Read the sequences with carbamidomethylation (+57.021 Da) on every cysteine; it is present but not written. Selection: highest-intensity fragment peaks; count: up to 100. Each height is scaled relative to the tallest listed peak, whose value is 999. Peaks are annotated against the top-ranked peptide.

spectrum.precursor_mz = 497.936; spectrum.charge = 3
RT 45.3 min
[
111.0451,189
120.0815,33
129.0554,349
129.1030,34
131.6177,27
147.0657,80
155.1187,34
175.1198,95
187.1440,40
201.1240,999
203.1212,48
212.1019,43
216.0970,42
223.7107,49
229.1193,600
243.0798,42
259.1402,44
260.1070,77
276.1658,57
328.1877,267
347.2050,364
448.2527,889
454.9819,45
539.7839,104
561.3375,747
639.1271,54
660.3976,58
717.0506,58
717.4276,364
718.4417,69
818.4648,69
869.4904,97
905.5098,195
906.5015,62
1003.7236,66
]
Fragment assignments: 175.1198 [y(1)], 201.1240 [a(2)], 216.0970 [int. QS], 229.1193 [b(2)], 259.1402 [y(2)-NH3], 260.1070 [int. MQ], 276.1658 [y(2)], 328.1877 [b(3)], 347.2050 [y(3)], 448.2527 [y(4)], 561.3375 [y(5)], 717.4276 [y(7)], 905.5098 [y(9)]
Sequences that fit:
1) N[+0.9840]LVMQSTGVLTATR	near certain, 99%
Calculated mass: 1490.7763 Da
Protein match: Protein EVI2A (EVI2A, P22794)
Position in protein: 206-219
Organism: Homo sapiens
Neutral mass: 1490.786 Da

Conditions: Sample organism: Homo sapiens. Fragmentation = HCD.